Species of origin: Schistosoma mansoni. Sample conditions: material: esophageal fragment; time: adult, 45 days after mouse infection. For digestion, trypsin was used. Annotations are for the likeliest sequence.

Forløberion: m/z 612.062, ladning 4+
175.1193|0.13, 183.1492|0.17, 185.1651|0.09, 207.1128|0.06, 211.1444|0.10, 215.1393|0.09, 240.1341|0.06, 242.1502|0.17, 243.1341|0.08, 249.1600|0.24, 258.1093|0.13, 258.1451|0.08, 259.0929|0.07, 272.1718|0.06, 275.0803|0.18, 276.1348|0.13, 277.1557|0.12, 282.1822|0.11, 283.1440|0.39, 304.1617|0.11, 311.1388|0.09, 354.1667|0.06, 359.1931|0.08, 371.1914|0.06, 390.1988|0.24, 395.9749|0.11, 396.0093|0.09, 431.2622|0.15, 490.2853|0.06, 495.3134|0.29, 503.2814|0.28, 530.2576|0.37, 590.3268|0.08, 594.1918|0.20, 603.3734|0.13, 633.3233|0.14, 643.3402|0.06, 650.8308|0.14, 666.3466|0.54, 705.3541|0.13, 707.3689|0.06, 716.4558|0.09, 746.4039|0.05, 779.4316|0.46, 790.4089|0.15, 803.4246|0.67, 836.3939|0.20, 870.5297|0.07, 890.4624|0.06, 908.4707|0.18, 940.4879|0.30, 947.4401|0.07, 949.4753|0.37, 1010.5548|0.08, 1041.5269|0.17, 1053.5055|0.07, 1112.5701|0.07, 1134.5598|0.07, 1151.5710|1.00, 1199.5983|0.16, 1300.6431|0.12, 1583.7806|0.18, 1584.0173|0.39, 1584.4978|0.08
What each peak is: 633.3233: y5, 746.4039: y6 +L, 803.4246: y7 +G, 940.4879: y8 +H, 1041.5269: y9 +T, 1112.5701: y10 +A, 1199.5983: y11 +S, 1300.6431: y12 +T, 650.8308: y12 2+, 707.3689: y13 2+ +L, 275.0803: b2 +NC[Carbamidomethyl], 359.1931: y3-H2O
Possible peptides:
* NC[Carbamidomethyl]GQKPLAYLTSATHGLQQETK	90%
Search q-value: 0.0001; Protein match: Coatomer subunit alpha (A0A5K4F234); Location: 787-808; Organism: Schistosoma mansoni; Precursor neutral mass: 2444.219 Da